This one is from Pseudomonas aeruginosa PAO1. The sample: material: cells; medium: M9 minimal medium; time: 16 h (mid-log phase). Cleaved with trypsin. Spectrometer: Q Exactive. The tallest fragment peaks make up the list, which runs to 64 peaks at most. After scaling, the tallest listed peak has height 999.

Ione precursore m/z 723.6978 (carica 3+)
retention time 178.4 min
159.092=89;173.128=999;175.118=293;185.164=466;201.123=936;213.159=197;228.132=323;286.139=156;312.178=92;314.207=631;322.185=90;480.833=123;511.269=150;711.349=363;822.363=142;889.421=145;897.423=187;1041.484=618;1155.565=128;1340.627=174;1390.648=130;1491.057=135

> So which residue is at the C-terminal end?
R (arginine).

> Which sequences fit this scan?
{"TVLVLGDMGELGSWAEQAHR": "99%"}

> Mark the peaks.
173.128 → a2
201.123 → b2
314.207 → b3
1041.484 → y9
185.164 → internal-VL-CO
711.349 → y6
175.118 → y1
213.159 → internal-VL
897.423 → y7
1340.627 → y12
286.139 → internal-LGD
511.269 → y4
822.363 → y15++
312.178 → y2
159.092 → W immonium

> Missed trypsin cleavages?
It has none.